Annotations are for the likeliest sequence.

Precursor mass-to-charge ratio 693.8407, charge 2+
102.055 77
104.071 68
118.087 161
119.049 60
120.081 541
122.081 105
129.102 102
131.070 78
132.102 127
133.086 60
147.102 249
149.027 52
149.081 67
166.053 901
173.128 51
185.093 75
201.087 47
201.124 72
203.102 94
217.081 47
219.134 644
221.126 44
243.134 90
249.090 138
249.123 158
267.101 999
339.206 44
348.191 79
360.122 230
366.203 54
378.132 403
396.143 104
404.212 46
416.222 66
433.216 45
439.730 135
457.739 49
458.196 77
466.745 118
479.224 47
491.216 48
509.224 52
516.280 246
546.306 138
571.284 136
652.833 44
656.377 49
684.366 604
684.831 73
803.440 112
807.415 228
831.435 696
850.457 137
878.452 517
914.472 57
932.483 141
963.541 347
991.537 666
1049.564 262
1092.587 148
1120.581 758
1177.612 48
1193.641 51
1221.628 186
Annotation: 166.053 is y1, 267.101 is y2, 396.143 is y3, 509.224 is y4, 433.216 is b3, 546.306 is b4, 807.415 is b6, 404.212 is b6^2+, 878.452 is b7, 439.730 is b7^2+, 991.537 is b8, 1120.581 is b9, 1221.628 is b10, 203.102 is y2-CH4SO, 249.090 is y2-H2O, 378.132 is y3-H2O, 491.216 is y4-H2O, 850.457 is a7, 963.541 is a8, 1092.587 is a9, 684.831 is prec-H2O^2+, 243.134 is internal IE, 102.055 is imm. E, 120.081 is imm. F
ID: REFLFNAIETM[+15.9949] [99%]
Modifications: oxidation on M11
Chemical formula: C62H95N15O19S
Matched intensity: 56%
Cleavages seen: 7 of 10
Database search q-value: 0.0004
Observed mass: 1385.667 Da
Order not fixed by the main ion series: R1-F3, F5-N6

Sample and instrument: Source species: Homo sapiens. The sample: strain: HMy2.C1R transfected with HLA-B*40:02; material: B lymphoblastoid cells; extract: HLA class I-bound peptides (W6/32 immunoaffinity, acid elution). These peptides were analyzed without prior protease digestion. The spectra come from Q Exactive, and fragmentation was by HCD.